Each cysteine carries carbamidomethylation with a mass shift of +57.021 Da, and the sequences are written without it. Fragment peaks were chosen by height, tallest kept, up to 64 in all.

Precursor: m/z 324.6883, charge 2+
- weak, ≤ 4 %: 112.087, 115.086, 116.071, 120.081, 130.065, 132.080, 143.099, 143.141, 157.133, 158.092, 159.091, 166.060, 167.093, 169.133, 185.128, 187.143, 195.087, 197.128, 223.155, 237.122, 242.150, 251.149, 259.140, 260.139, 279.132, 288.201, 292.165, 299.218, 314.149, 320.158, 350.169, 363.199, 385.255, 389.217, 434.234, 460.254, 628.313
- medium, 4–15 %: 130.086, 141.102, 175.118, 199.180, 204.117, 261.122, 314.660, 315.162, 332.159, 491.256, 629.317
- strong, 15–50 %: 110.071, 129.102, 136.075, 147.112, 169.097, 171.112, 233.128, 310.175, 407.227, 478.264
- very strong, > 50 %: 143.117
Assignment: GLAAFIG (prob. 70%)
Peak labels: y4 at 407.23 | y5 at 478.26 | b2 at 171.11 | b3 at 242.15 | b5 at 460.25 | y4-H2O at 389.22 | a2 at 143.12 | immonium F at 120.08

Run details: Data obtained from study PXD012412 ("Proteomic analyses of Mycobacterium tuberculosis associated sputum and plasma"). Organisms in this study: Mycobacterium tuberculosis and Homo sapiens. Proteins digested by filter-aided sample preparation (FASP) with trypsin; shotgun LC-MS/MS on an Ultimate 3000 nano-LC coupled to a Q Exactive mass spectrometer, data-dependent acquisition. Recorded for this sample: extract: FASP tryptic digest. The enzyme used for digestion was trypsin. Instrument: Q Exactive, HCD.